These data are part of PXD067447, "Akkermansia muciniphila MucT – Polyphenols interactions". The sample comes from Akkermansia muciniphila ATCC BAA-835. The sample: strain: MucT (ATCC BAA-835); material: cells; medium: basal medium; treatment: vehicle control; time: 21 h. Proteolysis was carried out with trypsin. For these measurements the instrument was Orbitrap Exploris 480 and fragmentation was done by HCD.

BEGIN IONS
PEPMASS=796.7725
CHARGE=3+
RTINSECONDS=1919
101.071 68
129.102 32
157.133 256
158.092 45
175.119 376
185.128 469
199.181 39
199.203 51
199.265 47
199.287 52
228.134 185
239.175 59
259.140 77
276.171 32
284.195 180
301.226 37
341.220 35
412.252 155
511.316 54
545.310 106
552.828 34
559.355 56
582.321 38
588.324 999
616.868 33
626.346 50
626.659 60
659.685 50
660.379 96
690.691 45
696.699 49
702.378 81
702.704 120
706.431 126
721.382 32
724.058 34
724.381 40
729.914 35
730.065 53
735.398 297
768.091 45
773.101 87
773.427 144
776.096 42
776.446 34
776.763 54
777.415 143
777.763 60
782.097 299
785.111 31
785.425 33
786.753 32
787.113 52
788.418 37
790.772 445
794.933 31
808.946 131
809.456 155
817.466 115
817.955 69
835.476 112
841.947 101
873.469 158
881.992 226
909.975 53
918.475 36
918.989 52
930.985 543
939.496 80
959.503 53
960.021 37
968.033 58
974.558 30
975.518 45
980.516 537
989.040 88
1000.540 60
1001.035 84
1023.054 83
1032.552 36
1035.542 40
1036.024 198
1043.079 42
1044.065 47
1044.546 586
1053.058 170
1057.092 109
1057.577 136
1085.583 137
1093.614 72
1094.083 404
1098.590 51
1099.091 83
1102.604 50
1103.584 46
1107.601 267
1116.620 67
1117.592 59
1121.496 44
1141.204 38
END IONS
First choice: ALVQVDEASRSQLREFGLLTR (almost certain, 99%)
Modifications: none | Chemical formula: C103H174N32O33 | Theoretical neutral mass: 2387.2921 Da | Precursor mass error: +1.5 ppm | Backbone bonds with an ion: 15 of 20 | Source protein: Small ribosomal subunit protein uS9 (rpsI, B2URH5) | Taxon: Akkermansia muciniphila
Marked peaks:
  101.071 immonium Q
  157.133 a2
  158.092 y1-NH3
  175.119 y1
  185.128 b2
  228.134 int. VQ
  259.140 y2-NH3
  276.171 y2
  284.195 b3
  341.220 int. LVQ
  412.252 b4
  511.316 b5
  552.828 y9²⁺
  559.355 y5
  616.868 y10²⁺
  626.346 b6
  660.379 y11²⁺
  702.378 y18³⁺
  706.431 y6
  729.914 y12-NH3²⁺
  735.398 y19³⁺
  773.427 y13-NH3²⁺
  777.415 b14²⁺
  790.772 prec-H2O³⁺
  808.946 y14-NH3²⁺
  817.466 y14²⁺
  835.476 y7
  841.947 b15²⁺
  873.469 y15-NH3²⁺
  881.992 y15²⁺
  930.985 y16-NH3²⁺
  939.496 y16²⁺
  974.558 y8-NH3
  980.516 y17-NH3²⁺
  989.040 y17²⁺
  1000.540 b18²⁺
  1001.035 b18²⁺ isotope
  1044.065 y18-H2O²⁺
  1044.546 y18-NH3²⁺
  1053.058 y18²⁺
  1057.092 b19²⁺
  1094.083 y19-NH3²⁺
  1098.590 b20-H2O²⁺
  1099.091 b20-NH3²⁺
  1102.604 y19²⁺
  1107.601 b20²⁺